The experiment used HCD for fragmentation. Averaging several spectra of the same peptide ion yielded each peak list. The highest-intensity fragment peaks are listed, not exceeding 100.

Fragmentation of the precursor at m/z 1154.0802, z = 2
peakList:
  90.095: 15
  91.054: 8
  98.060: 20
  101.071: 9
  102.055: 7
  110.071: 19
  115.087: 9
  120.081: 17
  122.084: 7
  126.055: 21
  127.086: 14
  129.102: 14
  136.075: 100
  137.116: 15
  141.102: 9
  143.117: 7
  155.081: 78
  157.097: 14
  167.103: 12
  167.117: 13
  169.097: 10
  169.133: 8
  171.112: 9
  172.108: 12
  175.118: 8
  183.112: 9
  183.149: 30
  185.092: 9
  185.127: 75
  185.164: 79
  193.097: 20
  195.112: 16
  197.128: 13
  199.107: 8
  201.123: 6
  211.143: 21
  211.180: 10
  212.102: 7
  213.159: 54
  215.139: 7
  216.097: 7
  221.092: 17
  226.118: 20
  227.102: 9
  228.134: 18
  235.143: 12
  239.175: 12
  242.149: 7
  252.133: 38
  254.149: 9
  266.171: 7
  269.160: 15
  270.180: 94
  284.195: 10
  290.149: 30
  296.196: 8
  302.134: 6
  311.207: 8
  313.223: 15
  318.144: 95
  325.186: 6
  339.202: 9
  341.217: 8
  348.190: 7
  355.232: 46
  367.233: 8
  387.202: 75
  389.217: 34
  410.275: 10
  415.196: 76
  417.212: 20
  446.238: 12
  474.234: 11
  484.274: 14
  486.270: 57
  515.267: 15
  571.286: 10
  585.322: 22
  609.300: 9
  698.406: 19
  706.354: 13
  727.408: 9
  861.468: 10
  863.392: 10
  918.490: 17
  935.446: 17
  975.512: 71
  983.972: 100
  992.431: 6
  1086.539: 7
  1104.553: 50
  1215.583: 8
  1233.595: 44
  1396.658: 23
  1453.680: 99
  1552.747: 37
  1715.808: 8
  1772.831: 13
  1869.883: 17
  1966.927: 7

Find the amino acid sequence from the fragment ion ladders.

The precursor appears at m/z 1154.0802 with charge 2+; its neutral mass is 2306.146 Da.

We read the y series from the C-terminus, starting from water plus a proton (19.018):
y1 185.127: +166.109 = R(+10.01)
y2 284.195: +99.068 = V
y3 355.232: +71.037 = A
y4 484.274: +129.042 = E
y5 585.322: +101.048 = T
y6 698.406: +113.084 = L/I
y7 861.468: +163.062 = Y
y8 918.490: +57.022 = G
y9 975.512: +57.022 = G
y10 1104.553: +129.041 = E
y11 1233.595: +129.042 = E
y12 1396.658: +163.063 = Y
y13 1453.680: +57.022 = G
y14 1552.747: +99.067 = V
y15 1715.808: +163.061 = Y
y16 1772.831: +57.023 = G
y17 1869.883: +97.052 = P
y18 1966.927: +97.044 = P
Step from the final y ion to the whole peptide (MH+): 340.23 = a stretch of undetermined residues

b ladder, read from the N-terminal end, beginning with a proton (1.007):
b2 213.159: +212.152 = a gap, perhaps L/I + V
b3 270.180: +57.021 = G
b4 341.217: +71.037 = A

From these steps alone: <212.152>GAPPGYVGYEEGGYLTEAVR(+10.01). L stands for leucine or isoleucine, which have the same mass.

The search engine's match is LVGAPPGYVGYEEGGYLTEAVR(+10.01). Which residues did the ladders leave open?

LV accounts for the 212.152 gap (calc. 212.152).
The peptide's calculated mass is 2306.146 Da.

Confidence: near certain
Fragment assignments: {"immonium E": 102.06, "internal PG-CO": 127.09, "internal VG-CO": 129.10, "immonium Y": 136.08, "internal AP-CO": 141.10, "internal AV-CO": 143.12, "internal PG": 155.08, "internal VG": 157.10, "y1-H2O": 167.12, "internal AP": 169.10, "internal AV": 171.11, "y1": 185.13, "a2": 185.16, "internal GY-CO": 193.10, "internal PP": 195.11, "internal LT-H2O": 197.13, "b2": 213.16, "internal LT": 215.14, "internal GY": 221.09, "internal GAP": 226.12, "internal VGA": 228.13, "internal PPG": 252.13, "b3": 270.18, "y2": 284.20, "internal TEA": 302.13, "a4": 313.22, "internal PGY": 318.14, "internal VGAP": 325.19, "b4": 341.22, "y3": 355.23, "internal PPGY": 415.20, "internal PGYV": 417.21, "internal PGYVG": 474.23, "y4": 484.27, "internal PPGYVG": 571.29, "y5": 585.32, "y6": 698.41, "y7": 861.47, "y8": 918.49, "y17²⁺": 935.45, "y9": 975.51, "y18²⁺": 983.97, "y10-H2O": 1086.54, "y10": 1104.55, "y11-H2O": 1215.58, "y11": 1233.60, "y12": 1396.66, "y13": 1453.68, "y14": 1552.75, "y15": 1715.81, "y16": 1772.83, "y17": 1869.88, "y18": 1966.93}